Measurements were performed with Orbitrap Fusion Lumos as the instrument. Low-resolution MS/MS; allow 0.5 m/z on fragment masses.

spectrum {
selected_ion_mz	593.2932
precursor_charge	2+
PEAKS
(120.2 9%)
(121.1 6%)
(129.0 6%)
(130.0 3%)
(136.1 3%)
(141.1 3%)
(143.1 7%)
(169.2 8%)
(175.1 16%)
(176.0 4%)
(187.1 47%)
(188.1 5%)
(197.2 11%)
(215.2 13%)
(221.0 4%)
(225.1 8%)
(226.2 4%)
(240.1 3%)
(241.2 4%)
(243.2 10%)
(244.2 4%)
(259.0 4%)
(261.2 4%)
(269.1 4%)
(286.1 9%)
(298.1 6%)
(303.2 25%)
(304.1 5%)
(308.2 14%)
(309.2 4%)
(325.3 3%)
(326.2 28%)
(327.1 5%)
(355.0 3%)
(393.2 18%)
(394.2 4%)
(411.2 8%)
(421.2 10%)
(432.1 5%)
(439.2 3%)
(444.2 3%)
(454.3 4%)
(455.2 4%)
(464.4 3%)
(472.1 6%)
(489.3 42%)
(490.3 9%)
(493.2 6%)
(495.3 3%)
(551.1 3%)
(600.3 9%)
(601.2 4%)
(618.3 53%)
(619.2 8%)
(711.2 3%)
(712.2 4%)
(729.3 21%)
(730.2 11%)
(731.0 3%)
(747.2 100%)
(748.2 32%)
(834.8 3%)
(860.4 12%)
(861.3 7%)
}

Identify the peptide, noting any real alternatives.
- [Ammonia-loss]-QITIEEGEQR | 99%

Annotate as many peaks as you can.
- 175.1: y1
- 303.2: y2
- 432.1: y3
- 489.3: y4
- 618.3: y5
- 747.2: y6
- 860.4: y7
- 225.1: b2
- 326.2: b3
- 439.2: b4
- 286.1: y2-NH3
- 600.3: y5-H2O
- 729.3: y6-H2O
- 308.2: b3-H2O
- 421.2: b4-H2O
- 197.2: a2
- 298.1: a3
- 411.2: a4
- 490.3: y4 isotope
- 619.2: y5 isotope
- 730.2: y6-H2O isotope
- 748.2: y6 isotope
- 861.3: y7 isotope

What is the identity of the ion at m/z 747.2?
The peak at m/z 747.2 comes from y6, that is, the last 6 residues (EEGEQR), charge 1+.

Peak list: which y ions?
y1, y2, y3, y4, y5, y6 and y7.

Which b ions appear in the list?
b2, b3 and b4.

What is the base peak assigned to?
Assignment for m/z 747.2: y6, i.e. the last 6 residues (EEGEQR), charge 1+.